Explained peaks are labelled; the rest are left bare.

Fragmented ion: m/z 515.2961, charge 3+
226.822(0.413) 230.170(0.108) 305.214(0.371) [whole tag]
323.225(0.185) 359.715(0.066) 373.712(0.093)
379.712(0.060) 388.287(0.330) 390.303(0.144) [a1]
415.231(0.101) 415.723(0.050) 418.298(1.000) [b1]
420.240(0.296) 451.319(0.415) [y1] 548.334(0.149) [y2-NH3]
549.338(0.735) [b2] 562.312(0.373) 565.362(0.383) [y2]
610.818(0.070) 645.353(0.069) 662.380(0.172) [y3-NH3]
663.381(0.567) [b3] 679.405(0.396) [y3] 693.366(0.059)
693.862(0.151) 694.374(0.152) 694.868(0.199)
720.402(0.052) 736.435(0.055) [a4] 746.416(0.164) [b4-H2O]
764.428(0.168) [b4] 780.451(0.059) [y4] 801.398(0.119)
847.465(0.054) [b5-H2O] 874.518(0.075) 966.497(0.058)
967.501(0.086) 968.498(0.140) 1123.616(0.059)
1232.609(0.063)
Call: (tmtpro)-LMNTTNNK(tmtpro) [0.99]
Formula: C53[13C]14H116N14[15N]4O20S; Theoretical neutral mass: 1542.8685 Da; Precursor mass error: -1.3 ppm; Cleavages seen: 7 of 7; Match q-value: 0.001; Source protein: Putative secreted protein (Bd0471, Q6MQJ5); Location: 4-11; Taxon: Bdellovibrio bacteriovorus; Measured neutral mass: 1542.866 Da; Stretches of unproven order: none

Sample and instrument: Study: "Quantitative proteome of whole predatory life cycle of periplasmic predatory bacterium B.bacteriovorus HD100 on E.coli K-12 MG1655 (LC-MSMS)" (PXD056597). The sample comes from Bdellovibrio bacteriovorus HD100. The sample: strain: HD100 and K-12 MG1655; material: cell pellet; genotype: wild type; medium: Ca/HEPES buffer. The protease here was trypsin. Instrument used: Orbitrap Fusion Lumos.